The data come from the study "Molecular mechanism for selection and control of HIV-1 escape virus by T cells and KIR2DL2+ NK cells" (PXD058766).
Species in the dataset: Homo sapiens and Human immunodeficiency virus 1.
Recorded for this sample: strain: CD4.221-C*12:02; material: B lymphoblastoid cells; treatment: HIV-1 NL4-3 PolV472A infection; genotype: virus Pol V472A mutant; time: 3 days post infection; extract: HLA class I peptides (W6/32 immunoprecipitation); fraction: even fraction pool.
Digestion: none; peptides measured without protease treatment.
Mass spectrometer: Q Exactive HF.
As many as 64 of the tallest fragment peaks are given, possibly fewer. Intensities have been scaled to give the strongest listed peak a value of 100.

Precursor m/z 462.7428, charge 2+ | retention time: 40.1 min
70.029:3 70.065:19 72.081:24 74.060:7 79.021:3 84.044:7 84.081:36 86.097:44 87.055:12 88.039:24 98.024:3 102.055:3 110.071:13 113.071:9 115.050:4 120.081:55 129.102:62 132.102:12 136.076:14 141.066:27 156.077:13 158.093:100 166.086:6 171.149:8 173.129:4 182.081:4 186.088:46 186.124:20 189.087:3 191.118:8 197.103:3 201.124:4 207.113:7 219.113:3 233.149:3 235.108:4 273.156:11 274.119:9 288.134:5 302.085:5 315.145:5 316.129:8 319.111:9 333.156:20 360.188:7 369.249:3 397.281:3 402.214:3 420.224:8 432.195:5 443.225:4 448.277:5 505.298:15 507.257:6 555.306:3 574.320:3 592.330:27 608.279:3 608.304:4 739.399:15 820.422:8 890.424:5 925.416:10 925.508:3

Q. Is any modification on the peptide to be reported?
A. No.

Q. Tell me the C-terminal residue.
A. L/I = leucine or isoleucine.

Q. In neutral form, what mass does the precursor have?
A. 923.471 Da, the result of (m/z minus 1.00728) times 2.

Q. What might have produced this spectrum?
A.
1. NAFSGKSTL (prob. 95%)
2. NAFSTKGSL (prob. 5%)
More than one peptide fits the precursor and some of the fragments.

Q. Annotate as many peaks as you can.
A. a2 = 158.093, Imm-F = 120.081, b2 = 186.088, Imm-L/I = 86.097, Imm-K-NH3 = 84.081, y6 = 592.330, b3 = 333.156, GK internal = 186.124, y7 = 739.399, y5 = 505.298, y1 = 132.102, a1 = 87.055, SGK internal = 273.156, AF-CO internal = 191.118, b3-NH3 = 316.129, FSGK internal = 420.224, Imm-T = 74.060, SGKS internal = 360.188, FS-CO internal = 207.113, b3-H2O = 315.145, y4 = 448.277, FS internal = 235.108, ST internal = 189.087, AF internal = 219.113, y6-H2O = 574.320, y2 = 233.149